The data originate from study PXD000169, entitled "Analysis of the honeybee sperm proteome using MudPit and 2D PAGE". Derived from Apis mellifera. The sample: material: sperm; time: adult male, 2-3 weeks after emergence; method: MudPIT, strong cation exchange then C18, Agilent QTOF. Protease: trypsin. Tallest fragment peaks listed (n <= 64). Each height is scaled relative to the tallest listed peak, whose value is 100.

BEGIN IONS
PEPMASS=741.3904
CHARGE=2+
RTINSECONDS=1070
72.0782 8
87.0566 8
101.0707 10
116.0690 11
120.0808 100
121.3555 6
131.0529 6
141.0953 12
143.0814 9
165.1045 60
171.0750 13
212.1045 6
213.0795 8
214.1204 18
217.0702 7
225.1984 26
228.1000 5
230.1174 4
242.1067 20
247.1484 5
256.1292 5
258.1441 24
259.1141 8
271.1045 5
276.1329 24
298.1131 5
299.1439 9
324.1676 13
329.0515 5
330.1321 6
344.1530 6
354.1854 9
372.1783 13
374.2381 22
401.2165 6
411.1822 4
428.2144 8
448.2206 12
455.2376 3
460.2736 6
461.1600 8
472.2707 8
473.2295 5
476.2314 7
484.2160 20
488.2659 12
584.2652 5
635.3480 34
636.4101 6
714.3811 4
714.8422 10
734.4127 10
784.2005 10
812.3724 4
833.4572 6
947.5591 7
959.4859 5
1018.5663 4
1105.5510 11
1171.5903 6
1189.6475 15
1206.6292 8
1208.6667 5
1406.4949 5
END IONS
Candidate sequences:
  FQTSANVVFNVQK (99%)
Modifications: none
Calculated mass: 1480.7674 Da
Matched intensity: 35%
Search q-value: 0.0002
Termini: one end was not made by the enzyme
Stretches of unproven order: F1-Q2, T3-S4, A5-V7, F9-N10, V11-K13
Peak labels: [(72.0782, "imm. V"), (87.0566, "imm. N"), (101.0707, "imm. Q"), (120.0808, "imm. F"), (258.1441, "y2-NH3+"), (259.1141, "b2-NH3+"), (276.1329, "b2+"), (374.2381, "y3+"), (635.3480, "y5+"), (734.4127, "y6+"), (1018.5663, "y9+"), (1206.6292, "y11+")]